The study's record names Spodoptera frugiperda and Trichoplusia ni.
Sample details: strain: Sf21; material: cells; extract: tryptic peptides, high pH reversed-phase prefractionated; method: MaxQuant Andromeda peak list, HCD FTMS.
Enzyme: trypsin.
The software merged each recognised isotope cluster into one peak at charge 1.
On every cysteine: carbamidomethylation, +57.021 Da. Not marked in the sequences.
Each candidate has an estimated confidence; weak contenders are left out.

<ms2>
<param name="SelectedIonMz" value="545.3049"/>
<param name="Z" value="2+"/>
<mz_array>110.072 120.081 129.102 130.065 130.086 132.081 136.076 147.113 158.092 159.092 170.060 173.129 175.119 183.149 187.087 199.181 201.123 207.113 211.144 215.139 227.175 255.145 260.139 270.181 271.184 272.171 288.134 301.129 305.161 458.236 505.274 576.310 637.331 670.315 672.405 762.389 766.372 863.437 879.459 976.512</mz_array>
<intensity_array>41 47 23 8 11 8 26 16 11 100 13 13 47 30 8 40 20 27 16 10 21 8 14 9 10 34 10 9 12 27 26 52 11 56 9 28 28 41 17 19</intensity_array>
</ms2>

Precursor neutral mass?
Evaluating 2 × (m/z − 1.00728) gives 1088.595 Da.

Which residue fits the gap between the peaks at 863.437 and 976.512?
The residue mass of leucine or isoleucine (L/I) is 113.084, which matches the gap of 113.075.

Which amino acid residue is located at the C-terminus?
The residue is arginine (R).

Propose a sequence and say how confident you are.
LLTWAATTGR, probability 0.98

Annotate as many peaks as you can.
immonium W 159.092 | y6+ 576.310 | y1+ 175.119 | y8+ 863.437 | a2+ 199.181 | y7+ 762.389 | y5+ 505.274 | b2+ 227.175 | y9+ 976.512 | int(TW-CO) 260.139 | y1-NH3+ 158.092 | int(LT) 215.139 | int(TW) 288.134

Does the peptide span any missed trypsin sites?
There are none.

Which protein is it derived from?
SFRICE_013447 (SFRICE_013447, A0A2H1VTZ8, Spodoptera frugiperda), residues 324 to 333; number of other genes with the same peptide: 1.

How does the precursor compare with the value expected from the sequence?
Referenced to the computed m/z of 545.3062, the error is -2.4 ppm.